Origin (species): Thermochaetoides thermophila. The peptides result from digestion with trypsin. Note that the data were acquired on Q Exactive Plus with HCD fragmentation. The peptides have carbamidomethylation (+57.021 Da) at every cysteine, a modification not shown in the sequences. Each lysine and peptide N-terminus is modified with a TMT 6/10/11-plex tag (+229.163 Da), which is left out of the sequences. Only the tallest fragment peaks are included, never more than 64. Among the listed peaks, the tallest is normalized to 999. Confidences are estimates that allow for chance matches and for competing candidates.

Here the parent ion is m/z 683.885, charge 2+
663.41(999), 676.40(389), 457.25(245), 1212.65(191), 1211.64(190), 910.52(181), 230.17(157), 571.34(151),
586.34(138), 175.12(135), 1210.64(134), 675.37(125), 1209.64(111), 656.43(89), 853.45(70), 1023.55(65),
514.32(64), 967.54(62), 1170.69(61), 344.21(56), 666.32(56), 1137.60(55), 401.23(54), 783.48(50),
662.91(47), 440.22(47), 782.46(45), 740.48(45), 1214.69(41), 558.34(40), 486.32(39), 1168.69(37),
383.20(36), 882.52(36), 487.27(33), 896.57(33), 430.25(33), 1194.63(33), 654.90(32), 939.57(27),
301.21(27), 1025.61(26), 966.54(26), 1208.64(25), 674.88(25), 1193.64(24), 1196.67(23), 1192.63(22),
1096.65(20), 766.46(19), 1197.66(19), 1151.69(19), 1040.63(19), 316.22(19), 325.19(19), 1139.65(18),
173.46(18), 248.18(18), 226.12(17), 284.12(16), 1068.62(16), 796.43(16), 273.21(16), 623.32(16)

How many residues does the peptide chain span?
Peptide length = 11 residues.

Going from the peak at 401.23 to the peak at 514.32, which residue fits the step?
Subtraction gives 113.09, which matches the residue mass of leucine or isoleucine (L/I) (113.08).

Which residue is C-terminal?
Arginine, i.e. R.

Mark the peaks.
{"175.12": "y1", "230.17": "cleaved tag", "284.12": "int. PEG", "316.22": "a1", "344.21": "b1", "383.20": "y3-17", "401.23": "b2", "440.22": "y4-17", "457.25": "y4", "486.32": "a3", "514.32": "b3", "571.34": "b4", "666.32": "y6-17", "674.88": "parent-18^2", "675.37": "parent-17^2", "796.43": "y7", "853.45": "y8", "882.52": "a7", "910.52": "b7", "966.54": "y9", "967.54": "b8", "1023.55": "y10"}

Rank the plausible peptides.
NGLGLPEGPQR 0.99

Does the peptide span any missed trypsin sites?
Zero.

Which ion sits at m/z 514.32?
The identity of the m/z 514.32 peak is b3: the first 3 residues (NGL), charge 1+.

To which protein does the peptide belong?
Metalloendopeptidase-like protein (CTHT_0036690, G0S7K9, Chaetomium thermophilum), residues 165 to 175.